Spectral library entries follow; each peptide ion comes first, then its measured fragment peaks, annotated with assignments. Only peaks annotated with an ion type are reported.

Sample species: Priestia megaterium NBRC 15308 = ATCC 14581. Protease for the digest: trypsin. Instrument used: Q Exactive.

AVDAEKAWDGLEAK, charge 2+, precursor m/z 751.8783
129.1023,1.00 y1-H2O|130.0863,0.31 y1-NH3|143.1178,0.73 a2|147.1126,0.35 y1
159.0762,0.12 internal DA-CO|159.0917,0.09 imm. W|171.1127,0.50 b2|187.0712,0.21 internal DA
200.1396,0.12 y2-H2O|201.0867,0.10 internal AE|201.1230,0.05 y2-NH3|215.1021,0.08 internal VD
218.1496,0.42 y2|286.1393,0.63 b3|300.1536,0.06 internal GLE|316.1121,0.18 internal DAE
329.1809,0.41 y3-H2O|347.1935,0.13 y3|357.1763,0.08 b4|486.2202,0.09 b5
517.2967,0.43 y5|632.3210,0.15 y6|685.3513,0.10 b7|800.3862,0.05 y7-H2O
818.4036,0.13 y7|871.4298,0.08 b8|889.4349,0.35 y8|1017.5335,0.14 y9
Confidence in the match: very high, 99%